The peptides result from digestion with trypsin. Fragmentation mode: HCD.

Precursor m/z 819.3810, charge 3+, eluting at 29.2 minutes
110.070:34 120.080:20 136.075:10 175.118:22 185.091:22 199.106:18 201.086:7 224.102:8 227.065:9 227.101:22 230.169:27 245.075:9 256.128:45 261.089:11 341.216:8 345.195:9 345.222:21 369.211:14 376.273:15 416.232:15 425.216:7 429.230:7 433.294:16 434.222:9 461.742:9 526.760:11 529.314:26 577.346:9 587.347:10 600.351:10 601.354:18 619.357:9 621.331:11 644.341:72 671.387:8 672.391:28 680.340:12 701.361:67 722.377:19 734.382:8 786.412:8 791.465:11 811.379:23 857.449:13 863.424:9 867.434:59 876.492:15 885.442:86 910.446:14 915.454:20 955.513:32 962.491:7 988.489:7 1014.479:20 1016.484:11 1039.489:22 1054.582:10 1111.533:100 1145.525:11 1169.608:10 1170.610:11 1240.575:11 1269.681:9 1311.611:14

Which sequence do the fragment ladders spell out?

For precursor m/z 819.3810 and charge 3+: neutral mass 2455.121 Da.

y ladder from the C-terminus, baseline water + proton = 19.018:
y1 175.118: +156.100 = R
y3 345.222: +170.104 = tentatively A + V, or G + L/I, order unknown
y5 621.331: +276.109 = tentatively E + F, order unknown
y6 722.377: +101.046 = T
y8 1014.479: +292.102 = tentatively E + Y, order unknown
y9 1111.533: +97.054 = P
y10 1240.575: +129.042 = E
y11 1311.611: +71.036 = A
Between the last y ion and the whole peptide (MH+): 1144.52 = an unread stretch

Reading from the N-terminal end, the b series starts at a proton (1.007):
b1 345.195: +344.188 = D with the terminal +229.16
b2 416.232: +71.037 = A
b3 529.314: +113.082 = L/I
b4 644.341: +115.027 = D
b5 701.361: +57.020 = G
b7 885.442: +184.081 = tentatively P + S, order unknown
b8 1016.484: +131.042 = M
b9 1145.525: +129.041 = E

Sequence with mass gaps: (+229.16)-DALDG<184.081>MEAEP<292.102>T<276.109><170.104>R. L = Leu or Ile.

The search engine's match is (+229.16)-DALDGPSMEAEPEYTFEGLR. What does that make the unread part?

PS accounts for the 184.081 gap (calc. 184.085).
EY accounts for the 292.102 gap (calc. 292.106).
FE accounts for the 276.109 gap (calc. 276.111).
GL accounts for the 170.104 gap (calc. 170.106).
Calculated mass 2455.142 Da; observed 2455.121 Da.

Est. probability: 99%
Assignments: F immonium (120.080) | Y immonium (136.075) | y1 (175.118) | internal PS (185.091) | internal EP-CO (199.106) | internal EA (201.086) | internal EP (227.101) | whole tag (230.169) | internal ME (261.089) | b1 (345.195) | y3 (345.222) | b2 (416.232) | y7-H2O^2 (434.222) | b3 (529.314) | y5 (621.331) | b4 (644.341) | b5 (701.361) | y6 (722.377) | a7 (857.449) | b7-H2O (867.434) | b7 (885.442) | a8 (988.489) | y8 (1014.479) | b8 (1016.484) | y9 (1111.533) | b9 (1145.525) | y10 (1240.575) | y11 (1311.611)
Likely also present: (+229.16)-YDATMVEINPMVEDADGK(+229.16)/3 at m/z 819.40, with y1 (376.273) | y2 (433.294) | y4 (619.357) | b4 (680.340) | y5 (734.382) | b5 (811.379) | y6 (863.424) | b6 (910.446) | y7 (962.491) | b7 (1039.489)